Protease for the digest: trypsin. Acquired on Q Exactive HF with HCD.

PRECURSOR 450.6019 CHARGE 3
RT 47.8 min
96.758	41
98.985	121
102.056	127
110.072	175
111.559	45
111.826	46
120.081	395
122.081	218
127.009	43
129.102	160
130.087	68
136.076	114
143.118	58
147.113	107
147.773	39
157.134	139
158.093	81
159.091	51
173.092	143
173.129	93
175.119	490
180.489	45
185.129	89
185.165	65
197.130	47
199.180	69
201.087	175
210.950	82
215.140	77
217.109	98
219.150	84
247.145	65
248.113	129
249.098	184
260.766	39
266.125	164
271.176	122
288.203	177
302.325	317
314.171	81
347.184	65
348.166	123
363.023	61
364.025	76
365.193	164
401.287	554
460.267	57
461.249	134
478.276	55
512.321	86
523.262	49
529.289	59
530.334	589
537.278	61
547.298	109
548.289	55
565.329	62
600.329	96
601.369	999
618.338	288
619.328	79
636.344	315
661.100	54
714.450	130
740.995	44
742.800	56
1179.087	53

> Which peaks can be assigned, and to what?
- 102.056: imm. E
- 110.072: imm. H
- 157.134: AL-CO internal
- 158.093: y1-NH3
- 173.092: AE-CO internal
- 175.119: y1
- 185.129: AL internal
- 201.087: AE internal
- 248.113: b2-H2O
- 249.098: b2-NH3
- 266.125: b2
- 271.176: y2-NH3
- 288.203: y2
- 314.171: LAE internal
- 347.184: b3-H2O
- 348.166: b3-NH3
- 365.193: b3
- 401.287: y3
- 460.267: b4-H2O
- 461.249: b4-NH3
- 478.276: b4
- 512.321: y4-H2O
- 530.334: y4
- 547.298: b5-H2O
- 548.289: b5-NH3
- 601.369: y5
- 618.338: b6-H2O
- 619.328: b6-NH3
- 636.344: b6
- 714.450: y6

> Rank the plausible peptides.
  QHVISALAELLR (prob. 99%)

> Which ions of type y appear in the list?
y1, y2, y3, y4, y5 and y6.

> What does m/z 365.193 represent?
The peak at m/z 365.193 belongs to b3, i.e. the first 3 residues (QHV), charge 1+.